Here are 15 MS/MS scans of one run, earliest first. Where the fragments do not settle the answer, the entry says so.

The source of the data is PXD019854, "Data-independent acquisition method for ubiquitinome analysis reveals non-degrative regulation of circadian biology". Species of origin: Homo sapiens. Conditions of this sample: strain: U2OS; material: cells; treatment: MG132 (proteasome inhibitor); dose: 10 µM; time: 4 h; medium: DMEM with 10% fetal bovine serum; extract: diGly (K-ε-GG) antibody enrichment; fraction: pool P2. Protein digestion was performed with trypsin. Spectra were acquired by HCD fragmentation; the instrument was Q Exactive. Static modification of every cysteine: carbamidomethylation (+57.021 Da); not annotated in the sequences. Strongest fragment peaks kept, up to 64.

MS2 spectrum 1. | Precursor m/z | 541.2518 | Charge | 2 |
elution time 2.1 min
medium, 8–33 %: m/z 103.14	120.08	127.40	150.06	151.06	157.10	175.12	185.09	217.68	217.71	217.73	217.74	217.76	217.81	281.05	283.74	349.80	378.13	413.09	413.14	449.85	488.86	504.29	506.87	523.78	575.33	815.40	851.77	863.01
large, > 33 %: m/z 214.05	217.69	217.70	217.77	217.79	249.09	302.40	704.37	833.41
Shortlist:
- TM[+15.9949]EEASK[+114.0429]R, good, 90%
Peak assignments:
ion	m/z
y(6)	833.41
y(5)	704.37
b(2)	249.09
y(4)	575.33
y(3)	504.29
b(2)-CH4SO	185.09
b(3)	378.13
y(1)	175.12
y(6)-H2O	815.40

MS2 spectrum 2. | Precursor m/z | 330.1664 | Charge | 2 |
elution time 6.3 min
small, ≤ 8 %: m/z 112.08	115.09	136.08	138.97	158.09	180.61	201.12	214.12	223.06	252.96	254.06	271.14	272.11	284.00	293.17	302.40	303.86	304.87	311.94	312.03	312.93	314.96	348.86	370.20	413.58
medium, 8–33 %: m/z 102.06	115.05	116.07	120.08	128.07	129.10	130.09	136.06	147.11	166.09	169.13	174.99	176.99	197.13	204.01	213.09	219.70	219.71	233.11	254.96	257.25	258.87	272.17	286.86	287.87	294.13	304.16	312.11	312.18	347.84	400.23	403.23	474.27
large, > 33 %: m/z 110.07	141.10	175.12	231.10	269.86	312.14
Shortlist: no confident match

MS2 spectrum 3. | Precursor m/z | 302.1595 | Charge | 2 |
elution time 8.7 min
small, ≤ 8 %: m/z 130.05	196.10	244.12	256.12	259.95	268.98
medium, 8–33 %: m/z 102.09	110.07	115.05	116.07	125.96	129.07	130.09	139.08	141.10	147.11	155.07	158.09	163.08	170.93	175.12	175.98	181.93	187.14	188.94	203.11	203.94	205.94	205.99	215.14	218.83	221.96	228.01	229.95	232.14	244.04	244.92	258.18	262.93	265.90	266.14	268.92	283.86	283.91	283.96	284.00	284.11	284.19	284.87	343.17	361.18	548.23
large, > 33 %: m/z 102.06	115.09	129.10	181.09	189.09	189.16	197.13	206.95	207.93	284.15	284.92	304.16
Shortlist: no confident match

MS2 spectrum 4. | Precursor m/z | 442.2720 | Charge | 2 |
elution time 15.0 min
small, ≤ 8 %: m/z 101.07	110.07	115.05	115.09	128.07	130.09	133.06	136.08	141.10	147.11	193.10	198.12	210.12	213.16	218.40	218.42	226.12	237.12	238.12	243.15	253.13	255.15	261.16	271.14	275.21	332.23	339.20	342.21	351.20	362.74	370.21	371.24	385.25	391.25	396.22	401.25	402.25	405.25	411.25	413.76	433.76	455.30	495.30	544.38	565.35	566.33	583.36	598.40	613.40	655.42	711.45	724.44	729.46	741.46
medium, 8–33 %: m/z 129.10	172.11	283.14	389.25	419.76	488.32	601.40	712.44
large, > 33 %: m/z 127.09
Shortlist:
- ANPLVK[+114.0429]K, tentative, 45%
Peak assignments:
ion	m/z
b(3)	283.14
y(2)	389.25
y(4)	601.40
y(3)	488.32
y(1)-H2O	129.10
b(4)	396.22
a(3)	255.15
internal-LVK[+114.0429]	455.30
y(1)	147.11
prec-NH3^2	433.76
y(1)-NH3	130.09
y(2)-H2O	371.24
b(5)	495.30

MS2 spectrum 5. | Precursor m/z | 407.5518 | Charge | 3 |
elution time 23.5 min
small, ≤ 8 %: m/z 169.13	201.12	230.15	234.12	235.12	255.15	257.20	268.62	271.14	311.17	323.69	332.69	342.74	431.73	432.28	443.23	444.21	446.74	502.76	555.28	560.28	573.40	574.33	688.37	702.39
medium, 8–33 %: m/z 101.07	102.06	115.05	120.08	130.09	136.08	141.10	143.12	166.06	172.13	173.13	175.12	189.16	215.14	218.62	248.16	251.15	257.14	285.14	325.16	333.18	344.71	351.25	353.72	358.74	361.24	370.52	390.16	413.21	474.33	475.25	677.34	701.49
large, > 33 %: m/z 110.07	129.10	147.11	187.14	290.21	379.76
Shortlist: not identified

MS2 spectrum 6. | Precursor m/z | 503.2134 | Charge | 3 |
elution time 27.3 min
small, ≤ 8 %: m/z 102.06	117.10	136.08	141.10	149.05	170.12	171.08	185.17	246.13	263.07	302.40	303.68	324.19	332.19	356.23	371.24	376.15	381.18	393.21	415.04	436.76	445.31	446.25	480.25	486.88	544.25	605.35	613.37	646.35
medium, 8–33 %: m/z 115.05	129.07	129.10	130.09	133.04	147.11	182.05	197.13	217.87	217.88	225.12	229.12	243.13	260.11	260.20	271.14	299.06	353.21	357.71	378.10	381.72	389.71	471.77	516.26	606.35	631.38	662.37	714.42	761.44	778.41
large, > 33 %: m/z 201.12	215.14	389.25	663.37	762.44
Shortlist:
- DM[+15.9949]DLACK[+114.0429]YSM[+15.9949]K, fair, 75%
Peak assignments:
ion	m/z
y(1)	147.11
immonium C(cam)	133.04
y(1)-H2O	129.10
y(1)-NH3	130.09
b(3)	378.10
y(3)	381.18
y(4)	544.25
b(2)	263.07
immonium Y	136.08
y(4)-CH4SO	480.25

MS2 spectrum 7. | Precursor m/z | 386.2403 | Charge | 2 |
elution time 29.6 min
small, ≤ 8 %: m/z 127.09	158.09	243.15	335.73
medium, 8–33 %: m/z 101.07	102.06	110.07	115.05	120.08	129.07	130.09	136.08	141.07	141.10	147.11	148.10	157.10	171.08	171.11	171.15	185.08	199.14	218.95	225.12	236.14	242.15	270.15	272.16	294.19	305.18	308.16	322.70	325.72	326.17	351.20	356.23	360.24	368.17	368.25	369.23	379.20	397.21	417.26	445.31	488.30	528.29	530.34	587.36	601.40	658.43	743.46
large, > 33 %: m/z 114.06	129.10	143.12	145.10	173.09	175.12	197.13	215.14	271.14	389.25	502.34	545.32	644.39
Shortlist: unknown

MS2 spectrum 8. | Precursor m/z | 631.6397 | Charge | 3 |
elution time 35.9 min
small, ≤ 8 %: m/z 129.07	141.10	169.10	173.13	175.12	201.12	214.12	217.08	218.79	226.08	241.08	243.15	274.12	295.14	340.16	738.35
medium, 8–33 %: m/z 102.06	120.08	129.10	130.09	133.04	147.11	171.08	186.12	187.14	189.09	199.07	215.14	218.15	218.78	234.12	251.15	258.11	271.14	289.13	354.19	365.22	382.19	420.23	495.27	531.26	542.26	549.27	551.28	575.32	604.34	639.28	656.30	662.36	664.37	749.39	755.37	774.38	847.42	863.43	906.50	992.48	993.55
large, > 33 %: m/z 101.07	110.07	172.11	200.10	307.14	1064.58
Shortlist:
- ESTK[+114.0429]NVQENSLEICK, firm, 99%
Peak assignments:
ion	m/z
immonium Q	101.07
y(2)	307.14
y(3)	420.23
y(4)	549.27
y(1)	147.11
y(1)-H2O	129.10
y(6)	749.39
a(1)	102.06
y(5)	662.36
y(8)	992.48
y(1)-NH3	130.09
b(5)-H2O	656.30
b(4)-H2O	542.26
b(2)-H2O	199.07
y(7)	863.43
y(4)-H2O	531.26
a(2)	189.09
immonium C(cam)	133.04
b(6)-H2O	755.37
y(2)-H2O	289.13
b(2)	217.08

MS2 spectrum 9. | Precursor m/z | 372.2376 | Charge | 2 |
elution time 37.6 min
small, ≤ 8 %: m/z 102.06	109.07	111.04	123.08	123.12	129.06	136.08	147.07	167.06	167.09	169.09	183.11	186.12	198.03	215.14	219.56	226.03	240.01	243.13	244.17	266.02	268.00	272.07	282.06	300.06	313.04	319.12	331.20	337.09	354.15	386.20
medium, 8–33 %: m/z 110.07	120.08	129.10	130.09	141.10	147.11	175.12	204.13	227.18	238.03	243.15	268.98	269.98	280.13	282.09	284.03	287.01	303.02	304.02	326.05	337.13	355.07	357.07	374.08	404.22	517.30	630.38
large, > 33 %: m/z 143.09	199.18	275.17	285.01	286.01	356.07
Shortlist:
- ILIEAGK, good, 95%
Peak assignments:
ion	m/z
a(2)	199.18
y(3)	275.17
y(1)-H2O	129.10
y(5)	517.30
y(1)	147.11
y(1)-NH3	130.09
b(2)	227.18
y(2)	204.13
y(6)	630.38
y(4)	404.22
y(4)-H2O	386.20
y(2)-H2O	186.12
immonium E	102.06

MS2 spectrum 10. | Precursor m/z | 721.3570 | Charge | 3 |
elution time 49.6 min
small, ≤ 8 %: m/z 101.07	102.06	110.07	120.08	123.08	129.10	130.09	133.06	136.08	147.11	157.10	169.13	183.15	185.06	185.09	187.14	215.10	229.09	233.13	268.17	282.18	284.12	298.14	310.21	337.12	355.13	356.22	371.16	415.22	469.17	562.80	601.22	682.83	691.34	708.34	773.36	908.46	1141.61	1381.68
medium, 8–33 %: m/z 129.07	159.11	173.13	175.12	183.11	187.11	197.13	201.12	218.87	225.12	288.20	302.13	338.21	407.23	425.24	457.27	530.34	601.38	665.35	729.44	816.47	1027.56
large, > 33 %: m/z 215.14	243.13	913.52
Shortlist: no confident match

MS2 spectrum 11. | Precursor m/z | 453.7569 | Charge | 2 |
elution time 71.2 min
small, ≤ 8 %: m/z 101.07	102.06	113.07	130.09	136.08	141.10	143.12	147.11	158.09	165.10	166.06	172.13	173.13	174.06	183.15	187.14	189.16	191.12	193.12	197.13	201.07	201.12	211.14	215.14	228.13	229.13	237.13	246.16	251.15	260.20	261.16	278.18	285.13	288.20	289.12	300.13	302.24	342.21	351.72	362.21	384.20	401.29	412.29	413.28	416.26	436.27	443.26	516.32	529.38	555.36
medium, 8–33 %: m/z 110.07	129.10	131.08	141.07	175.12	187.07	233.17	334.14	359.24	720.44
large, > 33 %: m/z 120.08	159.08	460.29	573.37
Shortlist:
- DAFLTLAR, good, 95%
Peak assignments:
ion	m/z
immonium F	120.08
y(4)	460.29
y(5)	573.37
a(2)	159.08
y(1)	175.12
b(2)	187.07
y(6)	720.44
internal-FL-CO	233.17
b(3)	334.14
y(3)	359.24
y(2)-NH3	229.13
y(1)-NH3	158.09
internal-LT	215.14
y(2)	246.16
y(5)-H2O	555.36
internal-FL	261.16
internal-LT-CO	187.14
y(6)-H2O^2	351.72
y(3)-NH3	342.21
internal-LT-H2O	197.13
y(4)-NH3	443.26
y(5)-H2O^2	278.18
internal-FLT	362.21

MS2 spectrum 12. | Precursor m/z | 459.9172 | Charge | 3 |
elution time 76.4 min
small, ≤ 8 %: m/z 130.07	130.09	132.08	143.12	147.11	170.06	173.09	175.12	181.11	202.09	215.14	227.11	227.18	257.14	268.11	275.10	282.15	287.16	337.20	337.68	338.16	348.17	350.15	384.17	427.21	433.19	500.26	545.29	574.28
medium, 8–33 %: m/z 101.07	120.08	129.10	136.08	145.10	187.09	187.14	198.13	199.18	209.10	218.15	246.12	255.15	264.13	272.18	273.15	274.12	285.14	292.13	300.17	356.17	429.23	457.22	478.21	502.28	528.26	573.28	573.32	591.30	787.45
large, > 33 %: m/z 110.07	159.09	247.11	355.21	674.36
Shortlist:
- QYWLITAFHAK, firm, 99%
Peak assignments:
ion	m/z
immonium W	159.09
y(6)	674.36
immonium H	110.07
y(3)	355.21
immonium Y	136.08
b(3)	478.21
internal-HA	209.10
b(2)-H2O	274.12
internal-AFH	356.17
y(4)	502.28
internal-FH	285.14
internal-WL-CO	272.18
internal-LI-CO	199.18
b(4)-H2O	573.28
y(5)	573.32
b(2)	292.13
immonium F	120.08
a(2)	264.13
internal-TAFH	457.22
internal-TA-CO	145.10
y(2)	218.15
y(7)	787.45
a(1)	101.07
internal-IT-CO	187.14
b(4)	591.30
y(1)-H2O	129.10
internal-WL	300.17
y(1)	147.11
internal-TA	173.09
internal-AFHA	427.21
y(1)-NH3	130.09
internal-FH-CO	257.14
internal-YW	350.15
y(6)^2	337.68
y(5)^2	287.16
internal-LI	227.18
internal-IT	215.14
internal-HA-CO	181.11
y(3)-H2O	337.20
b(2)-NH3	275.10

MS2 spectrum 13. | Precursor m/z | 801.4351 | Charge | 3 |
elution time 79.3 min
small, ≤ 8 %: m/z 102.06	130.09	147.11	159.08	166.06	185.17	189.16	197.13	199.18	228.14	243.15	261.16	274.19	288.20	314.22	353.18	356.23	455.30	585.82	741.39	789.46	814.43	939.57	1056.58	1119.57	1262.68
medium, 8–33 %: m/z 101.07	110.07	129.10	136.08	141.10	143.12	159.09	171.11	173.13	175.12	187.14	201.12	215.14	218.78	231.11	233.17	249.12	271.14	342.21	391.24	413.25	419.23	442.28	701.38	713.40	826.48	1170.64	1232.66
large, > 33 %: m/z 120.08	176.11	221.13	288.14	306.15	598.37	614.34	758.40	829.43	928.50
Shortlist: no reliable match

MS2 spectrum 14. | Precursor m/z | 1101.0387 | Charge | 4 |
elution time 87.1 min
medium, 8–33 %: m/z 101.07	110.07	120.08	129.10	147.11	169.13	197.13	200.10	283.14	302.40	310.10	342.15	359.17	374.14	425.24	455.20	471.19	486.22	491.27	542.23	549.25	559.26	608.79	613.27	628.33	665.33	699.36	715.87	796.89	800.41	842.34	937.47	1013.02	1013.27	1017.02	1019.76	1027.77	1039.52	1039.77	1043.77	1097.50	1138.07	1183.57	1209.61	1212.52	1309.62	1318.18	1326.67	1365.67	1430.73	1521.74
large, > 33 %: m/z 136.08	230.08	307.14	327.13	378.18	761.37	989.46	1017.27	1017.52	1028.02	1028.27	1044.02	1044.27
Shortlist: no peptide assigned

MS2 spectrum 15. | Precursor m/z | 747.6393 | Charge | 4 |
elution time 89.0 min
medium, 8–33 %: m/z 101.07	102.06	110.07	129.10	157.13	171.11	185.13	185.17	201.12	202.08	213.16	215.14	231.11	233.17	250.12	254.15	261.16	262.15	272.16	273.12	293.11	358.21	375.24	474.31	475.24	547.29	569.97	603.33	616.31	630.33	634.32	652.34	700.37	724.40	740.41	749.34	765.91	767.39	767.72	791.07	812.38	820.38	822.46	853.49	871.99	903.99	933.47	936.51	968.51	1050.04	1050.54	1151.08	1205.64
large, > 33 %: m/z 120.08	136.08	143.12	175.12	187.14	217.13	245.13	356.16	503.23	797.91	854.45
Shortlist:
- QFPFLASNYEVIMK[+114.0429]SQHLHEVLSR, good, 90%
Peak assignments:
ion	m/z
b(3)-NH3	356.16
immonium Y	136.08
immonium F	120.08
y(1)	175.12
b(4)-NH3	503.23
y(6)	740.41
y(11)^2	724.40
internal-LAS	272.16
internal-LAS-H2O	254.15
y(3)-NH3	358.21
immonium H	110.07
y(7)	853.49
immonium E	102.06
y(4)	474.31
y(3)	375.24
internal-ASN	273.12
y(10)	1205.64
b(5)-NH3	616.31
a(1)	101.07
y(2)	262.15
internal-PFLASN	630.33